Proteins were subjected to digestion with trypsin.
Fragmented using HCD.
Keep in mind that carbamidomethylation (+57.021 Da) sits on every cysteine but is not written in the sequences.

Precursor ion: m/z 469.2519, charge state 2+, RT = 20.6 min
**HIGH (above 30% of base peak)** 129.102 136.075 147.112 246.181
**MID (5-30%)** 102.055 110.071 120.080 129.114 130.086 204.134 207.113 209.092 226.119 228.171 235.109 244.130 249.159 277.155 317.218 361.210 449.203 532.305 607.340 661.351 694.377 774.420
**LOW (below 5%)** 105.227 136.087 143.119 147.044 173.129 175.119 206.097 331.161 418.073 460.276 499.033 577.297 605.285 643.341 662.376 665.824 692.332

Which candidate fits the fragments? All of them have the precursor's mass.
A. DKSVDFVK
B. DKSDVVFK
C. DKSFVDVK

Option C.

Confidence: almost certain, 99%
Identified fragments:
  129.102 y1-H2O
  246.181 y2
  147.112 y1
  694.377 y6
  120.080 F immonium
  226.119 b2-H2O
  130.086 y1-NH3
  449.203 internal SFVD
  244.130 b2
  361.210 y3
  607.340 y5
  228.171 y2-H2O
  331.161 b3
  460.276 y4
  577.297 b5